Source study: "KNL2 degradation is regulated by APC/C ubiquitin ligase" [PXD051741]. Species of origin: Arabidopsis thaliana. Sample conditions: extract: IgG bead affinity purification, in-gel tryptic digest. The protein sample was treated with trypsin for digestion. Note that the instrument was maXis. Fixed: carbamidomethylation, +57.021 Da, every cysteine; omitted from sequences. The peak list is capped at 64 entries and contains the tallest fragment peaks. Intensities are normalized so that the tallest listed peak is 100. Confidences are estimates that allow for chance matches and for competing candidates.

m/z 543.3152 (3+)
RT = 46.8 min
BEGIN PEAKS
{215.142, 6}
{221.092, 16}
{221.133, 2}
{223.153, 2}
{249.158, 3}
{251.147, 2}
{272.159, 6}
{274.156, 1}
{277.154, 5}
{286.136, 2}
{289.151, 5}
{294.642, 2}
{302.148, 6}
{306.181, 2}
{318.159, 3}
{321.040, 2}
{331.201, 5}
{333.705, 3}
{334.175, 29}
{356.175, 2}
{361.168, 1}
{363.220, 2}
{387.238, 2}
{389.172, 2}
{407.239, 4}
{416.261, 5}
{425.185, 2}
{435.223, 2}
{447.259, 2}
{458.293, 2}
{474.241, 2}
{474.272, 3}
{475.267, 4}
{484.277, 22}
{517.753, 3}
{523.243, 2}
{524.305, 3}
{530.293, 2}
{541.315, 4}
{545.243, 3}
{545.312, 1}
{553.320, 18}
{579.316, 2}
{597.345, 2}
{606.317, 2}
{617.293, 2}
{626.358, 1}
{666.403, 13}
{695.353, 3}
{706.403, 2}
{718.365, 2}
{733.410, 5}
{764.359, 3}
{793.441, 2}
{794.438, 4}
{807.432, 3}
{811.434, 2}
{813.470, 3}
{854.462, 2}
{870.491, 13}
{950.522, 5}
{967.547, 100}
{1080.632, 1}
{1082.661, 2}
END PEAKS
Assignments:
416.26: y3
553.32: y4
666.40: y5
333.71: y5^2
813.47: y6
407.24: y6^2
870.49: y7
967.55: y8
484.28: y8^2
1080.63: y9
272.16: b3
435.22: b4
950.52: y8-17
530.29: b5-18
221.09: internal GY
249.16: internal YL-28
277.15: internal YL
302.15: internal PGF
334.18: internal LGY
447.26: internal LGYL
Best candidate: TLGYLIPGFLHLQR
Estimated confidence: firm
Alternatives: none
Molecular formula: C78H122N20O18
Theoretical neutral mass: 1626.9246 Da
Precursor error: -0.5 ppm
Measured neutral mass: 1626.924 Da
Order not fixed by the main ion series: T1-G3, L12-R14